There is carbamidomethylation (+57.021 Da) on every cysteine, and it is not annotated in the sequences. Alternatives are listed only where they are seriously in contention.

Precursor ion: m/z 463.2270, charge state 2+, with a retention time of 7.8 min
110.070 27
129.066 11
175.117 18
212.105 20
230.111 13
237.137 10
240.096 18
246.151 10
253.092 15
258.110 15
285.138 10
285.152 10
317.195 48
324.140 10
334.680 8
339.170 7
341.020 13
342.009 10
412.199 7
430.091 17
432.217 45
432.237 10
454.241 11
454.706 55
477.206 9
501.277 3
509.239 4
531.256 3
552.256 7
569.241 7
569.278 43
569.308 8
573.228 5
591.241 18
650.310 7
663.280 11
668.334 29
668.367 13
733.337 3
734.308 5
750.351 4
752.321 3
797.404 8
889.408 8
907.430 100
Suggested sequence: QEVHDAAR, firm
Modified residues: none
Precursor mass error: -2.0 ppm
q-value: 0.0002
Measured neutral mass: 924.439 Da
Order taken from the database: none
Peak identities: imm. H 110.070; y1 175.117; a2 230.111; internal VH 237.137; b2-H2O 240.096; internal HD 253.092; b2 258.110; y5++ 285.138; y3 317.195; y6++ 334.680; b3-H2O 339.170; y4 432.217; prec-NH3++ 454.706; b4-NH3 477.206; y5-NH3 552.256; y5 569.278; b5-H2O 591.241; b6-NH3 663.280; b7-H2O 733.337; b7-NH3 734.308; y7 797.404

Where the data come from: Recorded for this sample: organism: Mycobacterium bovis BCG; medium: Sauton medium; extract: SDS-PAGE gel band, in-gel trypsin digest. Digestion: trypsin. MS used: TripleTOF 5600.